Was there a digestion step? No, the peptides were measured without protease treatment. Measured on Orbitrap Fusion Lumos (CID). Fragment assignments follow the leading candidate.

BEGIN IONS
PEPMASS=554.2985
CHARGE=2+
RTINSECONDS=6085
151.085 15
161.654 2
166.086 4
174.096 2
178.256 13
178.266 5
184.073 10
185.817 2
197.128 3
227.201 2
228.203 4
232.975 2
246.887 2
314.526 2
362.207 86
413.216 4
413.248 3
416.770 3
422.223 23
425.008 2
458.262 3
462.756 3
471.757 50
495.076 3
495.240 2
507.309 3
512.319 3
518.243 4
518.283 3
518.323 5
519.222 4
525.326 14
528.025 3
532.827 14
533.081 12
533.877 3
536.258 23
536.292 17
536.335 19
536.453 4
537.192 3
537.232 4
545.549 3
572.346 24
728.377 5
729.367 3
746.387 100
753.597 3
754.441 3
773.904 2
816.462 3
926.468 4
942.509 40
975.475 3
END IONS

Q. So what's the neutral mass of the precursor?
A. 1106.582 Da, from (m/z − 1.00728) × 2.

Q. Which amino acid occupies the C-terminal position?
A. Phenylalanine, symbol F.

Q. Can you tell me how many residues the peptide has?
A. The peptide is 9 residues long.

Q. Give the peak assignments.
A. y1 = 166.09, int(PV) = 197.13, y3 = 362.21, b4-H2O = 518.24, b4-NH3 = 519.22, b4 = 536.26, y5 = 572.35, b6-H2O = 728.38, b6-NH3 = 729.37, b6 = 746.39, y7 = 816.46, b8 = 942.51

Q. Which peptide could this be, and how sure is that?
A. QYPFPLPVF - almost certain

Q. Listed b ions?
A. b4, b6 and b8.

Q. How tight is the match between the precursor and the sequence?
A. The theoretical m/z is 554.2973, which gives an error of +2.1 ppm.